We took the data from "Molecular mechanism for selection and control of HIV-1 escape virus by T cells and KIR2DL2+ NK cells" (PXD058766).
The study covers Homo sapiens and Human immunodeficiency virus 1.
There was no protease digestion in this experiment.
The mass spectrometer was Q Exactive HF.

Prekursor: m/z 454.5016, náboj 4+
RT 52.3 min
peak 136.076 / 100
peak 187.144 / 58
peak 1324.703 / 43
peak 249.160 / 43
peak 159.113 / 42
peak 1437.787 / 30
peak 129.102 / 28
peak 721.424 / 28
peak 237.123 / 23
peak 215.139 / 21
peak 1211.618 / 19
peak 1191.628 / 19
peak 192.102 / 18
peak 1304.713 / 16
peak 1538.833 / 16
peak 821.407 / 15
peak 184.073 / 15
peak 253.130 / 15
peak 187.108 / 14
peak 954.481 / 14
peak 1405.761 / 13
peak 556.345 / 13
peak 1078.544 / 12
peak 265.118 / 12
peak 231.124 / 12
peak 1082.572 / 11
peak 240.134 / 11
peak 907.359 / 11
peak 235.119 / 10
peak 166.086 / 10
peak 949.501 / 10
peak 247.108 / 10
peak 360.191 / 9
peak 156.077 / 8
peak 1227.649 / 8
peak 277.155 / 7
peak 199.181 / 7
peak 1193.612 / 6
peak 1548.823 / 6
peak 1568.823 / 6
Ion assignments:
* 136.076 = imm Y
* 187.144 = int(TL-CO)
* 1324.703 = y(11)
* 249.160 = a(2)
* 1437.787 = y(12)
* 237.123 = int(YT-CO)
* 215.139 = int(TL)
* 1211.618 = y(10)
* 1538.833 = y(13)
* 253.130 = y(2)
* 954.481 = y(8)
* 265.118 = int(YT)
* 1082.572 = y(9)
* 235.119 = y(2)-H2O
* 247.108 = int(YT-H2O)
* 360.191 = b(3)-H2O
* 277.155 = b(2)
* 1193.612 = y(10)-H2O
Sequence: LYTLIEKTMQNVKHP
Probability correct: 99%
PTMs: none | Elemental formula: C82H135N21O23S | Monoisotopic mass: 1813.9760 Da | Matched intensity: 58% | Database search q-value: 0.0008 | From protein: Transferrin receptor protein 1 (TFRC, P02786) | Location: 502-516 | Observed mass: 1813.977 Da | Order taken from the database: L1-Y2, T8-K13, H14-P15